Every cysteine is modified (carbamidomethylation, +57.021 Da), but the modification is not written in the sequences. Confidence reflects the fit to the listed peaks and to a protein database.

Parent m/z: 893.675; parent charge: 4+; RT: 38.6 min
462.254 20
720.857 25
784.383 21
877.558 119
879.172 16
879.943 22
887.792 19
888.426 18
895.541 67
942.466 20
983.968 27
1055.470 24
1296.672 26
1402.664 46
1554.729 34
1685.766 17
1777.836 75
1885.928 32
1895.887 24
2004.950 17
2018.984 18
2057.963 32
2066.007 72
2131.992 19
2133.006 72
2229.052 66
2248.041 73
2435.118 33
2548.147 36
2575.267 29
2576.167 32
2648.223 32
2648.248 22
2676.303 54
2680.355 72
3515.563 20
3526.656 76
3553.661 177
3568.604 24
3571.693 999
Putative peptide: YPIEHGIITNWDDMEK[+114.0317]IWHHTFYNELR (prob. 40%); alternatively none of these (prob. 60%)
Fragment matches: 462.25 -> b8 2+, 942.47 -> y7, 1402.66 -> y10, 1554.73 -> b13, 1685.77 -> b14, 2133.01 -> y15, 2248.04 -> y16, 2548.15 -> y18, 3571.69 -> prec

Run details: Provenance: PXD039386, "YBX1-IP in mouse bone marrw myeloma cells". The sample under study is from Mus musculus. Recorded for this sample: material: bone marrow myeloma cells; treatment: immunoprecipitation with anti-YBX1 antibody; extract: YBX1 immunoprecipitate, in-gel trypsin digest. Protease for the digest: trypsin. Instrument = Q Exactive HF; fragmentation = CID.